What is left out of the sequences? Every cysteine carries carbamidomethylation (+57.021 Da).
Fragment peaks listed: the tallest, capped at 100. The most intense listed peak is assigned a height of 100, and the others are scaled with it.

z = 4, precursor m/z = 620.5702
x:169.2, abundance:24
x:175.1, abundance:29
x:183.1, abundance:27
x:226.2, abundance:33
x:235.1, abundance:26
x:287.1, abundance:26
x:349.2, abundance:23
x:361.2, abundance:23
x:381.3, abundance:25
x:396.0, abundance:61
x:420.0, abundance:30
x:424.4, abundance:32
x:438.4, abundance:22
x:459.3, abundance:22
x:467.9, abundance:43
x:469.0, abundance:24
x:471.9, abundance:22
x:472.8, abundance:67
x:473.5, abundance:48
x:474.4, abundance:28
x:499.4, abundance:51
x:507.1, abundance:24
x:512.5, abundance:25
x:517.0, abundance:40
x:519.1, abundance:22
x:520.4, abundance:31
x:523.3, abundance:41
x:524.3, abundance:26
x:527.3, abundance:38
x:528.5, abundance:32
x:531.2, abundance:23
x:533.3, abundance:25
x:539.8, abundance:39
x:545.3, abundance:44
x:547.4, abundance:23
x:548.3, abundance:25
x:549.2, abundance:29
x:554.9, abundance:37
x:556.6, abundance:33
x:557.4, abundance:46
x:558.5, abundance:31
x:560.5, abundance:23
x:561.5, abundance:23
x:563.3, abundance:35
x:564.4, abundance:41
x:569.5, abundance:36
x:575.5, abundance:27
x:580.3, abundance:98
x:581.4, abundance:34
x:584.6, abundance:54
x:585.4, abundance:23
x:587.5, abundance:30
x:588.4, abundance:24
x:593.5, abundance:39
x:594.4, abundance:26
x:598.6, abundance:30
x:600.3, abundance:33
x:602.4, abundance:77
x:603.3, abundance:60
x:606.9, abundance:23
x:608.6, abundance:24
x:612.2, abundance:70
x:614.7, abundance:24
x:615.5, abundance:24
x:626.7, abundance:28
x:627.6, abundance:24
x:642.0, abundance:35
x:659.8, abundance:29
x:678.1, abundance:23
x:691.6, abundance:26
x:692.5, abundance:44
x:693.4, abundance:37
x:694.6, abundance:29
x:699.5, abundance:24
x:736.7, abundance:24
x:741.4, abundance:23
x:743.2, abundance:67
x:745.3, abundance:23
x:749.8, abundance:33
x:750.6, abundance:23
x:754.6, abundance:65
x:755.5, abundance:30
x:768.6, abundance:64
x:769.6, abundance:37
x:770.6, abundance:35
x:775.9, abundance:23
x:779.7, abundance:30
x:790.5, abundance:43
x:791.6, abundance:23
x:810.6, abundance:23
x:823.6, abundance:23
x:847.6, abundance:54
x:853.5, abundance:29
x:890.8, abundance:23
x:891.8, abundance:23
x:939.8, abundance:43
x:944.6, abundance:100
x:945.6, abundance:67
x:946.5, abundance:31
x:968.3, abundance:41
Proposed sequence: GPVGPHGPPGKDGTSGHPGPIGPPGPR, secure
Modifications: none
Intensity explained: 26%
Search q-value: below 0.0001
Source protein: Collagen alpha-1(III) chain (Col3a1, P08121)
Position in protein: 1139-1165
Species: Mus musculus
Precursor neutral mass: 2478.252 Da
Residues whose order the peaks leave open: G1-H6, P9-G10, G13-H17, P20-I21, P23-P26
Peaks accounted for: 175.1 is y1, 523.3 is y5, 580.3 is y6, 790.5 is y8, 847.6 is y9, 944.6 is y10, 692.5 is y15++, 749.8 is y16++, 939.8 is y20++, 968.3 is y21++, 602.4 is b7, 699.5 is b8, 853.5 is b10, 768.6 is b17++, 226.2 is a3, 545.3 is b6 or b18+++, 581.4 is y6 iso1, 791.6 is y8 iso1, 945.6 is y10 iso1

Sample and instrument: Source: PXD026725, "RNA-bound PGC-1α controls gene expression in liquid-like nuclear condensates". Origin (species): Mus musculus. Digestion enzyme: trypsin. The fragment scans are low resolution (about ±0.5 m/z).